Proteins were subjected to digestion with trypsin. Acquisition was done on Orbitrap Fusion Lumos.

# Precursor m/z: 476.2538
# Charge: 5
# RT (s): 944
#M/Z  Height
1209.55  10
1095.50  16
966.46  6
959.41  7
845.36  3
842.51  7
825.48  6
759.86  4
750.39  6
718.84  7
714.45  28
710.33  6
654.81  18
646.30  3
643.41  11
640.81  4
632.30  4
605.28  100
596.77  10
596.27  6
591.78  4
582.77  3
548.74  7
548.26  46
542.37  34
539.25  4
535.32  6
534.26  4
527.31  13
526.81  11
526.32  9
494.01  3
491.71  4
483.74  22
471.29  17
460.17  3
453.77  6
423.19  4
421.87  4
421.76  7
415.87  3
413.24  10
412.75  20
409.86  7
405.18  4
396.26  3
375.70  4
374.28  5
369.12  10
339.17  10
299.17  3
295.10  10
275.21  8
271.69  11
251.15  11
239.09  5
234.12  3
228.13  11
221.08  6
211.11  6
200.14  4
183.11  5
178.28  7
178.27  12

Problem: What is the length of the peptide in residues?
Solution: The peptide is 21 residues long.

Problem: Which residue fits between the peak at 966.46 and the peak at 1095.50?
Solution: Delta = 129.04; match: glutamate (E) (residue mass 129.04).

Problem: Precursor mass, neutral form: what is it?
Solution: From (m/z − 1.00728) × 5 we get 2376.233 Da.

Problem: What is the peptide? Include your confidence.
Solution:
1. LHERVDSEENVQVQATPAVKK: 99%

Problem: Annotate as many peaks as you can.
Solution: 605.28 = b10^2; 548.26 = b9^2; 542.37 = y5; 714.45 = y7; 483.74 = b8^2; 412.75 = y8-H2O^2; 654.81 = b11^2; 471.29 = y9^2; 1095.50 = b9; 527.31 = y10-NH3^2+i; 643.41 = y6; 526.81 = y10-NH3^2; 228.13 = internal-VQ; 251.15 = b2; 271.69 = y5^2; 1209.55 = b10; 596.77 = b10-NH3^2; 413.24 = y8-NH3^2; 526.32 = y10-H2O^2; 275.21 = y2; 718.84 = b12^2; 421.76 = y8^2; 842.51 = y8; 825.48 = y8-NH3; 596.27 = b10-H2O^2; 710.33 = b12-NH3^2; 750.39 = b6; 535.32 = y10^2; 966.46 = b8; 374.28 = y3; 539.25 = b9-H2O^2; 200.14 = internal-VQ-CO; 759.86 = b13-NH3^2; 375.70 = b6^2; 646.30 = b11-NH3^2; 299.17 = internal-VQA; 396.26 = internal-PAVK; 460.17 = internal-SEEN

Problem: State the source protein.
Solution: DNA replication regulator SLD3 (SLD3, P53135), residues 585 to 605.

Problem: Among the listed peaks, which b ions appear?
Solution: b2, b6, b8, b9, b10, b11 and b12.

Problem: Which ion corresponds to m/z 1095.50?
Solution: The peak at m/z 1095.50 is assigned to b9, which represents the first 9 residues (LHERVDSEE), charge 1+.

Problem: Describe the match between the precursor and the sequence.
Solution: Calculated m/z: 476.2552; error: -3.0 ppm.